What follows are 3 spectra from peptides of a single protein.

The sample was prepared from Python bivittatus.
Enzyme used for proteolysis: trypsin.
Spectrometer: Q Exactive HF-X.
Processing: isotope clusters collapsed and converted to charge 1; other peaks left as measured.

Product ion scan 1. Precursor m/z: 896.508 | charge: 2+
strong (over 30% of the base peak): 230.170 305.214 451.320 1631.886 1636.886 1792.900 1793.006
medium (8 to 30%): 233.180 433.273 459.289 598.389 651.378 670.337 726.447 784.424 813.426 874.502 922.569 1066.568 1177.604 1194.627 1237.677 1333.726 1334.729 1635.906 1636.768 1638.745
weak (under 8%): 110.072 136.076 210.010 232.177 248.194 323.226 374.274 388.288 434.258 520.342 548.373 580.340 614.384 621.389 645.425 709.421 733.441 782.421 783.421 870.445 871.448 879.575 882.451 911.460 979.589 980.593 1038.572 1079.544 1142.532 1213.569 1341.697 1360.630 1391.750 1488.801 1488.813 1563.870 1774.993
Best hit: (tmtpro)-PGPPC(cam)GPVQFK(tmtpro) (prob. 99%)
Explained peaks: 451.320 -> y_1; 598.389 -> y_2; 726.447 -> y_3; 922.569 -> y_5; 979.589 -> y_6; 1333.726 -> y_9; 459.289 -> b_2; 813.426 -> b_5; 870.445 -> b_6; 1066.568 -> b_8; 1194.627 -> b_9; 1341.697 -> b_10; 709.421 -> y_3-17; 1177.604 -> b_9-17; 374.274 -> a_1; 1038.572 -> a_8; 305.214 -> tag ion; 1334.729 -> y_9 13C

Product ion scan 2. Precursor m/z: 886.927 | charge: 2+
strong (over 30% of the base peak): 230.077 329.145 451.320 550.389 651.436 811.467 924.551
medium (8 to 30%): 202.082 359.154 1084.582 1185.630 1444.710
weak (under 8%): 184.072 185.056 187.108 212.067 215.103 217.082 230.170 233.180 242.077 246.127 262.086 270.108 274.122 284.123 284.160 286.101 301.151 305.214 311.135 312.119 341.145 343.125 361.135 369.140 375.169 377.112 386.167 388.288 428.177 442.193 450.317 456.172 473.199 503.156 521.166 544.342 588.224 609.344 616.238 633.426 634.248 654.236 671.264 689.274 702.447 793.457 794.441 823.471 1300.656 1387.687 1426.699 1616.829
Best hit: NDVGSDTC(cam)LC(cam)TVK(tmtpro) (prob. 99%)
Explained peaks: 451.320 -> y_1; 550.389 -> y_2; 651.436 -> y_3; 811.467 -> y_4; 924.551 -> y_5; 1084.582 -> y_6; 1185.630 -> y_7; 1300.656 -> y_8; 1387.687 -> y_9; 1444.710 -> y_10; 230.077 -> b_2; 329.145 -> b_3; 386.167 -> b_4; 473.199 -> b_5; 588.224 -> b_6; 689.274 -> b_7; 633.426 -> y_3-18; 793.457 -> y_4-18; 794.441 -> y_4-17; 1426.699 -> y_10-18; 212.067 -> b_2-18; 311.135 -> b_3-18; 312.119 -> b_3-17; 369.140 -> b_4-17; 456.172 -> b_5-17; 671.264 -> b_7-18; 202.082 -> a_2; 301.151 -> a_3; 187.108 -> DV-28 internal; 215.103 -> DV internal; 217.082 -> DT internal; 246.127 -> C(cam)L-28 internal; 262.086 -> TC(cam) internal; 274.122 -> C(cam)L internal; 359.154 -> DVGS internal; 361.135 -> GSDT internal; 375.169 -> TC(cam)L internal; 377.112 -> DTC(cam) internal; 305.214 -> tag ion

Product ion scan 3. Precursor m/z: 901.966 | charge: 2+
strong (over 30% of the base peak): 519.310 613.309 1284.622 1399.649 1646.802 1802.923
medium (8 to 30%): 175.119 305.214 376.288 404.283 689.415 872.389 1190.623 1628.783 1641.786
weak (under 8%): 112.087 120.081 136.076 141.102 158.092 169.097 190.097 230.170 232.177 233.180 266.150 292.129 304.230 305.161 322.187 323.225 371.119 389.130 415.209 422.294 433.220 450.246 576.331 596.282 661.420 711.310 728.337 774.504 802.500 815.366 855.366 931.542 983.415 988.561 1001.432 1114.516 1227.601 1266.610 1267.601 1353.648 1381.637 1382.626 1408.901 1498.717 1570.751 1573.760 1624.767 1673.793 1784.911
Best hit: (tmtpro)-VN(deam)GLIEGSDYQFR (prob. 99%)
Explained peaks: 175.119 -> y_1; 322.187 -> y_2; 450.246 -> y_3; 613.309 -> y_4; 728.337 -> y_5; 815.366 -> y_6; 872.389 -> y_7; 1001.432 -> y_8; 1114.516 -> y_9; 1227.601 -> y_10; 1284.622 -> y_11; 1399.649 -> y_12; 404.283 -> b_1; 519.310 -> b_2; 576.331 -> b_3; 689.415 -> b_4; 802.500 -> b_5; 931.542 -> b_6; 988.561 -> b_7; 1190.623 -> b_9; 158.092 -> y_1-17; 305.161 -> y_2-17; 433.220 -> y_3-17; 596.282 -> y_4-17; 711.310 -> y_5-17; 855.366 -> y_7-17; 983.415 -> y_8-18; 1266.610 -> y_11-18; 1267.601 -> y_11-17; 1381.637 -> y_12-18; 1382.626 -> y_12-17; 376.288 -> a_1; 661.420 -> a_4; 774.504 -> a_5; 1802.923 -> prec; 292.129 -> YQ internal; 389.130 -> EGSD internal; 112.087 -> imm(R-17); 120.081 -> imm(F); 136.076 -> imm(Y); 305.214 -> tag ion

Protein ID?
Titin (TTN, A0A9F5I8Y1).